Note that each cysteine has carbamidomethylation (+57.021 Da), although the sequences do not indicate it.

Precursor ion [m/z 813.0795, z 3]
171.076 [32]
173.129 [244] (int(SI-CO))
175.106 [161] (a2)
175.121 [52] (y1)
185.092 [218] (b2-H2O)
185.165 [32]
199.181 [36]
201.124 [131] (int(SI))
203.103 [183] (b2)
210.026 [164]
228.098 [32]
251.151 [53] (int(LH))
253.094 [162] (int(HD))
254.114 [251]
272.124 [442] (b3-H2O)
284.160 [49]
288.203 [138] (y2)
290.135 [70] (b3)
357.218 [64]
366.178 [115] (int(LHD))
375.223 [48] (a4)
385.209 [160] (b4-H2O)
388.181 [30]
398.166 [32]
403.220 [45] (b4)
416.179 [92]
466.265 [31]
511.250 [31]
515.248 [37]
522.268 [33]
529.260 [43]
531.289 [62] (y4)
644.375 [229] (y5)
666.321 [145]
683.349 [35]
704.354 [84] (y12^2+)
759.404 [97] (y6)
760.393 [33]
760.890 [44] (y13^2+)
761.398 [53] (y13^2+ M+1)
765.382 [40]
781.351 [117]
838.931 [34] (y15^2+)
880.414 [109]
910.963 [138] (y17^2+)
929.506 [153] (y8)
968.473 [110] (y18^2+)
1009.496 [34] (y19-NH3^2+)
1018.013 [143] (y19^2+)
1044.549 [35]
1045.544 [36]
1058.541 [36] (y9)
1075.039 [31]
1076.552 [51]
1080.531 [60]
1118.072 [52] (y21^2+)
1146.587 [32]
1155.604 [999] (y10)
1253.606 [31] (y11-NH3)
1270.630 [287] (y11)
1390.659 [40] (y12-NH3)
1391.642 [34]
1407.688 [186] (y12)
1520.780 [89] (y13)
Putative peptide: TTSIVDGSGVLHDPEGLDINELR
Confidence: near certain
Mods: none
Matched intensity: 75%
Bonds covered: 17 of 22
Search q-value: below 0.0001
Precursor neutral mass: 2436.217 Da
Order not fixed by the main ion series: G7-S8, G9-V10, G16-L17, N20-E21

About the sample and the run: The sample analysed here came from Toxoplasma gondii RH. Sample conditions: strain: RH; material: tachyzoites (purified from human foreskin fibroblasts); treatment: biotin 160 µM; time: 18 h; medium: D10 medium on human foreskin fibroblasts; extract: streptavidin pull-down of biotinylated proteins, on-bead trypsin digest. The protease used was trypsin. Which instrument? Q Exactive.